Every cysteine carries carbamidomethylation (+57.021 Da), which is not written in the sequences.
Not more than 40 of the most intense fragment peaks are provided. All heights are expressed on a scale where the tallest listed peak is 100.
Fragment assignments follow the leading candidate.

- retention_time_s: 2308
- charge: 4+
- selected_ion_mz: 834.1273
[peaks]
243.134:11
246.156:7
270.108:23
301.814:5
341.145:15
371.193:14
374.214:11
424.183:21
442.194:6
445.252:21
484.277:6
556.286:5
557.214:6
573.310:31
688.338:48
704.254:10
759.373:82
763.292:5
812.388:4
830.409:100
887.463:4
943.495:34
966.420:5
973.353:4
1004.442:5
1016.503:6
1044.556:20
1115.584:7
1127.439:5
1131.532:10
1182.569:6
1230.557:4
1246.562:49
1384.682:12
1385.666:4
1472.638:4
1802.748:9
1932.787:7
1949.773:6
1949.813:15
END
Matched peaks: 246.16 -> y2 +AR, 374.21 -> y3 +Q, 445.25 -> y4 +A, 573.31 -> y5 +Q, 688.34 -> y6 +D, 759.37 -> y7 +A, 830.41 -> y8 +A, 943.50 -> y9 +L, 1115.58 -> y11 +AT, 1384.68 -> y14 +PGD, 243.13 -> b2 +IE, 371.19 -> b3 +Q, 484.28 -> b4 +L, 887.46 -> b7 +KM(ox)Q, 1016.50 -> b8 +E, 1131.53 -> b9 +D, 1246.56 -> b10 +D, 1949.81 -> b16, 556.29 -> y5-NH3, 1182.57 -> b10-CH4SO, 1932.79 -> b16-NH3, 270.11 -> internal PGD, 341.15 -> internal PEN, 442.19 -> internal PENT, 704.25 -> internal PENTDM(ox)
Plausible peptides:
#1 IEQLKM(ox)QEDDPENTDM(ox)PGDATLAADQAQAR	0.99
Modified residues: oxidation on M6 and oxidation on M16 | Explained intensity: 84% | Bond coverage: 17 of 29 | From protein: calcium/calmodulin-dependent protein kinase (SMACR_04619, A0A8S9A796) | Protein positions: 314-343 | Neutral mass: 3332.480 Da | Order taken from the database: I1-E2, K5-Q7, P11-M16, P17-D19, A20-T21, A29-R30

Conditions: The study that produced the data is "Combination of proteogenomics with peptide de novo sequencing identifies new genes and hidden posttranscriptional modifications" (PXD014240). The sample was obtained from Sordaria macrospora. Conditions of this sample: strain: R19027 (wild type); genotype: wild type; genome: PRJNA391581; material: mycelium; time: 7 days; medium: BMM liquid medium; method: trypsin digestion, pH 8. Cleaved with trypsin.